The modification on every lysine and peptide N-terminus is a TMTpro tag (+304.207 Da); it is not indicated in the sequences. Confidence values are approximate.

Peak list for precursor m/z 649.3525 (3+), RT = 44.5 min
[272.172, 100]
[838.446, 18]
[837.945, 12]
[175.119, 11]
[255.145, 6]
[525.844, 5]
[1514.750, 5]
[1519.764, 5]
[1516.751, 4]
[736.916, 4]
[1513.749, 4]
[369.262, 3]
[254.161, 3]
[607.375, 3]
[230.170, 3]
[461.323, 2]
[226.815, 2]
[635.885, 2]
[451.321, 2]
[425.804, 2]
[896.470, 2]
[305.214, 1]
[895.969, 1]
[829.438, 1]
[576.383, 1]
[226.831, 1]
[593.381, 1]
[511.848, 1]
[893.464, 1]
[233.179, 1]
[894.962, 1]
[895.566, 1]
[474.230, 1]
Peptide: KIAEYGSDSDPR
Confidence: 99%
PTMs: only the fixed ones
Calculated mass: 1945.0402 Da
Error: -2.3 ppm
Cleavages seen: 9 of 11
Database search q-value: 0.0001
Species: Bdellovibrio bacteriovorus
Order taken from the database: S7-D8, S9-D10
Peak annotations:
175.119 → y1
254.161 → y2-H2O
255.145 → y2-NH3
272.172 → y2
305.214 → cleaved tag
369.262 → b1 2+
425.804 → b2 2+
461.323 → b3 2+
474.230 → y4
525.844 → b4 2+
607.375 → b5 2+
635.885 → b6 2+
736.916 → b8 2+
829.438 → b10-NH3 2+
837.945 → b10 2+
838.446 → b10 2+ M+1

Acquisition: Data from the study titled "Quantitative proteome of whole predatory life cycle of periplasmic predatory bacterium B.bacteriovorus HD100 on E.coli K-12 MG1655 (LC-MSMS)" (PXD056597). The biological material was derived from Bdellovibrio bacteriovorus HD100. Recorded for this sample: strain: HD100 and K-12 MG1655; material: cell pellet; genotype: wild type; medium: Ca/HEPES buffer. The enzyme used for digestion was trypsin. The mass spectrometer was Orbitrap Fusion Lumos.